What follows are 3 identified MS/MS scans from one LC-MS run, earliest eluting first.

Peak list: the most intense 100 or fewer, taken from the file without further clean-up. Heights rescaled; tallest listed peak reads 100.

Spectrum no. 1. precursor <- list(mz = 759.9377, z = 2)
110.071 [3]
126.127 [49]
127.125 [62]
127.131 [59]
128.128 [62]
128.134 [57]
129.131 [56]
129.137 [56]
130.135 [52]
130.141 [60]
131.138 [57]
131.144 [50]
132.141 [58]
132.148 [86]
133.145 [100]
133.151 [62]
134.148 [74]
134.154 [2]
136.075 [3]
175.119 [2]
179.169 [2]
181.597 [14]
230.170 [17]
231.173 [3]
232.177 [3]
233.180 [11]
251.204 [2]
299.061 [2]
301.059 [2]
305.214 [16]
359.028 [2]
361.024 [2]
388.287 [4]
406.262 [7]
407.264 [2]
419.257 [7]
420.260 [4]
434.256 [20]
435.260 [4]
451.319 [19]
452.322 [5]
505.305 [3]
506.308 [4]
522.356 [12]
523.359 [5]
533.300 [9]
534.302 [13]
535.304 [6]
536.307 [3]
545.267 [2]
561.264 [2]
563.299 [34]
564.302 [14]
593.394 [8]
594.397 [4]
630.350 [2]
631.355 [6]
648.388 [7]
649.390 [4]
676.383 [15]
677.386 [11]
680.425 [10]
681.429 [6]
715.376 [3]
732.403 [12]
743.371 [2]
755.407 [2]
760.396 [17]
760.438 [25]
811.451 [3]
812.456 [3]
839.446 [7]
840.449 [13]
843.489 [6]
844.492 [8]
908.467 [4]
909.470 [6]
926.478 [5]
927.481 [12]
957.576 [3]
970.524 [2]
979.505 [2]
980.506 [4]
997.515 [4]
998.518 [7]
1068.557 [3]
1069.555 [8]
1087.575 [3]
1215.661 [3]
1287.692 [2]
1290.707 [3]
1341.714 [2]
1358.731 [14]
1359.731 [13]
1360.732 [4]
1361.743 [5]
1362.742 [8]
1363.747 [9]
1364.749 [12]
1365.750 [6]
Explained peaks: y1 at 451.32 | y2 at 522.36 | y3 at 593.39 | y4 at 680.43 | y5 at 843.49 | b1 at 434.26 | b2 at 563.30 | b3 at 676.38 | b4 at 839.45 | b5 at 926.48 | b6 at 997.52 | b7 at 1068.56 | y7-H2O²⁺ at 534.30 | b5-H2O at 908.47 | b6-H2O at 979.51 | a1 at 406.26 | a3 at 648.39 | a4 at 811.45 | imm Y at 136.08 | whole tag at 305.21 | tag reporter at 126.13 | tag reporter at 127.13 | tag reporter at 127.13 | tag reporter at 128.13 | tag reporter at 128.13 | tag reporter at 129.13 | tag reporter at 129.14 | tag reporter at 130.14 | tag reporter at 130.14 | tag reporter at 131.14 | tag reporter at 131.14 | tag reporter at 132.14 | tag reporter at 132.15 | tag reporter at 133.15 | tag reporter at 133.15 | tag reporter at 134.15 | tag reporter at 134.15 | a1+i at 407.26 | b1+i at 435.26 | y1+i at 452.32 | y2+i at 523.36 | b2+i at 564.30 | y3+i at 594.40 | a3+i at 649.39 | b3+i at 677.39 | y4+i at 681.43 | a4+i at 812.46
Peptide call: [+304.2071]-EEIYSAAK[+304.2071]
Probability correct: 0.99
Alternative assignments: none found
Calculated mass: 1517.8587 Da
Share of listed intensity explained: 79%
Order taken from the database: none

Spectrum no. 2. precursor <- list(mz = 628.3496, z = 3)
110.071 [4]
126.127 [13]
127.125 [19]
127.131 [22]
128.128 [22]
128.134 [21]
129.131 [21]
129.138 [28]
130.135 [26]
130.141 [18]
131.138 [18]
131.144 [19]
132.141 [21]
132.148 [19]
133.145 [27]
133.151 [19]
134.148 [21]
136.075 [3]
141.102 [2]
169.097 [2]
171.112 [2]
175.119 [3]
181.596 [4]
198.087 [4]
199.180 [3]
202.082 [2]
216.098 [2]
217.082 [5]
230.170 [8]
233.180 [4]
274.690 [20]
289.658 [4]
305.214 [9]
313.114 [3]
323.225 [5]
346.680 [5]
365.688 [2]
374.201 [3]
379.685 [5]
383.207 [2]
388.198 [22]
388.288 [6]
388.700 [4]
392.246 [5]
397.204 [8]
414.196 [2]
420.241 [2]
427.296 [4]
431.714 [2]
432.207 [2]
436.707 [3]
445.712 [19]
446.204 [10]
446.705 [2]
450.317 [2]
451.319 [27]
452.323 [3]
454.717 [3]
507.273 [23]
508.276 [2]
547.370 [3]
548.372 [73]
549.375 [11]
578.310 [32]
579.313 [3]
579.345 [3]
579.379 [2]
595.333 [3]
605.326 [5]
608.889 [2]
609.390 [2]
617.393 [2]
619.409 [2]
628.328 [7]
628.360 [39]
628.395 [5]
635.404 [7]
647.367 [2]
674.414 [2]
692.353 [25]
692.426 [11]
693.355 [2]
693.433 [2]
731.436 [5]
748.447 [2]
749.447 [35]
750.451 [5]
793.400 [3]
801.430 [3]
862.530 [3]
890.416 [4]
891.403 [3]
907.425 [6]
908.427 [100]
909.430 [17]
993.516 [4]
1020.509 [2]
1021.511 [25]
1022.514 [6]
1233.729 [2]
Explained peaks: y1 at 451.32 | y2 at 548.37 | y2²⁺ at 274.69 | y3 at 635.40 | y4 at 692.43 | y5 at 749.45 | y6 at 862.53 | b1 at 392.25 | b2 at 507.27 | b3 at 578.31 | b4 at 692.35 | b5 at 793.40 | b6 at 908.43 | b7 at 1021.51 | y3-H2O at 617.39 | y4-H2O at 674.41 | y5-H2O at 731.44 | b6-H2O at 890.42 | b6-NH3 at 891.40 | a7 at 993.52 | IG internal at 171.11 | NT-H2O internal at 198.09 | GGS internal at 202.08 | NT internal at 216.10 | TD internal at 217.08 | whole tag at 305.21 | tag reporter at 126.13 | tag reporter at 127.13 | tag reporter at 127.13 | tag reporter at 128.13 | tag reporter at 128.13 | tag reporter at 129.13 | tag reporter at 129.14 | tag reporter at 130.14 | tag reporter at 130.14 | tag reporter at 131.14 | tag reporter at 131.14 | tag reporter at 132.14 | tag reporter at 132.15 | tag reporter at 133.15 | tag reporter at 133.15 | tag reporter at 134.15 | y1+i at 452.32 | b2+i at 508.28 | y2+i at 549.38 | b3+i at 579.31 | b4+i at 693.36 | y4+i at 693.43 | y5+i at 750.45 | b6+i at 909.43 | b7+i at 1022.51
Peptide call: [+304.2071]-SDANTDLIGGSPK[+304.2071]
Probability correct: 0.99
Alternative assignments: none found
Calculated mass: 1882.0293 Da
Share of listed intensity explained: 77%
Order taken from the database: none

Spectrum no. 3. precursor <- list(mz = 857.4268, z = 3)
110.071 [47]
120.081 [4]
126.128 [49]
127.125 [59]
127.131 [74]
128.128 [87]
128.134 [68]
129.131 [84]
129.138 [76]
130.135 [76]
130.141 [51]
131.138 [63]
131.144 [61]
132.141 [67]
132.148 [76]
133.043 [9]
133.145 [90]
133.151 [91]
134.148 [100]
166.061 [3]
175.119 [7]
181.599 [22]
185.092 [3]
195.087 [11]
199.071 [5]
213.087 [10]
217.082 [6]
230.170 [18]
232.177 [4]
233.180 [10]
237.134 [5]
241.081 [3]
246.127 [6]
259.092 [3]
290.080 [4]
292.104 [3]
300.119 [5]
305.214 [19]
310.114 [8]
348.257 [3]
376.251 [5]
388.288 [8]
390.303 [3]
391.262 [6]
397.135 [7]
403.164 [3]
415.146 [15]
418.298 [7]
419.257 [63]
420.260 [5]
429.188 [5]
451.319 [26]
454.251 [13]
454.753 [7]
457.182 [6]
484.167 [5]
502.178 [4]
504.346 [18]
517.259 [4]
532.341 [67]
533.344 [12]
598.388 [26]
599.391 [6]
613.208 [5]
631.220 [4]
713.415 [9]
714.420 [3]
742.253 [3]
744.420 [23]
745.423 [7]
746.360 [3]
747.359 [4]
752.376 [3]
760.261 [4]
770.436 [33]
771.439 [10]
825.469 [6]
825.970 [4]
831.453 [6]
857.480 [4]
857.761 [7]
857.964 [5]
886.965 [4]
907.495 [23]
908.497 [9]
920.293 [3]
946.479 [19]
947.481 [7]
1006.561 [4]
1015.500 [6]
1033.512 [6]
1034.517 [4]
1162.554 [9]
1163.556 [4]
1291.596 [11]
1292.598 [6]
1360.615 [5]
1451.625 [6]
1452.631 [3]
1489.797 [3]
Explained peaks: y1 at 451.32 | y2 at 598.39 | y3 at 713.42 | y4 at 770.44 | y5 at 907.50 | y5²⁺ at 454.25 | y6 at 1006.56 | b1 at 419.26 | b2 at 532.34 | b4 at 744.42 | b5 at 831.45 | b6 at 946.48 | b7 at 1033.51 | b8 at 1162.55 | b9 at 1291.60 | b10 at 1451.63 | b7-H2O at 1015.50 | a1 at 391.26 | a2 at 504.35 | PD-CO internal at 185.09 | HG internal at 195.09 | SE-H2O internal at 199.07 | PD internal at 213.09 | SE internal at 217.08 | VH internal at 237.13 | EE-H2O internal at 241.08 | EE internal at 259.09 | EC[+57.0215] internal at 290.08 | PDS internal at 300.12 | HGD internal at 310.11 | EC[+57.0215]L internal at 403.16 | PDSD internal at 415.15 | HGDF internal at 457.18 | PDSDS internal at 502.18 | PDSDSE internal at 631.22 | imm H at 110.07 | imm F at 120.08 | imm C(cam) at 133.04 | whole tag at 305.21 | tag reporter at 126.13 | tag reporter at 127.13 | tag reporter at 127.13 | tag reporter at 128.13 | tag reporter at 128.13 | tag reporter at 129.13 | tag reporter at 129.14 | tag reporter at 130.14 | tag reporter at 130.14 | tag reporter at 131.14 | tag reporter at 131.14 | tag reporter at 132.14 | tag reporter at 132.15 | tag reporter at 133.15 | tag reporter at 133.15 | tag reporter at 134.15 | b1+i at 420.26 | y5²⁺+i at 454.75 | b2+i at 533.34 | y2+i at 599.39 | y3+i at 714.42 | b4+i at 745.42 | y4+i at 771.44 | y5+i at 908.50 | b6+i at 947.48 | b7+i at 1034.52 | b8+i at 1163.56 | b9+i at 1292.60 | b10+i at 1452.63
Peptide call: [+304.2071]-NLPDSDSEEC[+57.0215]LVHGDFK[+304.2071]
Probability correct: 0.99
Alternative assignments: none found
Calculated mass: 2569.2616 Da
Share of listed intensity explained: 91%
Order taken from the database: P3-D4

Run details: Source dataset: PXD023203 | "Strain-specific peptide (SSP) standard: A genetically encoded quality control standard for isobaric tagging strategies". Source species: Mus musculus. Experimental condition: material: liver; mixed channels: liver from 8 mouse strains (129S1/SvImJ, A/J, C57BL/6J, CAST/EiJ, NOD/ShiLtJ, NZO/HlLtJ, PWK/PhJ, WSB/EiJ). The digest was prepared with trypsin. MS instrument: Orbitrap Eclipse | fragmentation: HCD.